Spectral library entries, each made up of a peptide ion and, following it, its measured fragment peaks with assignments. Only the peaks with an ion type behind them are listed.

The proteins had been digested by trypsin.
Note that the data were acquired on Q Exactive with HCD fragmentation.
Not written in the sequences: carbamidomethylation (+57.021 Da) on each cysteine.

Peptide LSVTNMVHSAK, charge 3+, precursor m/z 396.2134
104.053 31 imm M
110.071 25 imm H
129.103 100 y1-H2O
130.087 55 y1-NH3
147.113 71 y1
173.129 74 a2
183.113 9 b2-H2O
201.123 47 b2
288.156 5 y3-NH3
305.183 33 y3
393.700 13 y7^2+
424.231 13 y4-H2O
435.712 18 y8-NH3^2+
442.243 55 y4
444.224 37 y8^2+
541.311 30 y5
672.354 34 y6
769.368 10 y7-NH3
786.396 45 y7
869.429 5 y8-H2O
870.416 9 y8-NH3
887.441 83 y8
Estimated confidence: confident

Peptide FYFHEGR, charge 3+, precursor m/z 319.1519
110.072 19 imm H
120.081 75 imm F
136.076 100 imm Y
175.119 7 y1
232.141 7 y2
249.625 20 y4^2+
283.144 10 a2
323.160 8 y5^2+
361.183 13 y3
404.693 3 y6^2+
498.242 14 y4
645.312 4 y5
Estimated confidence: confident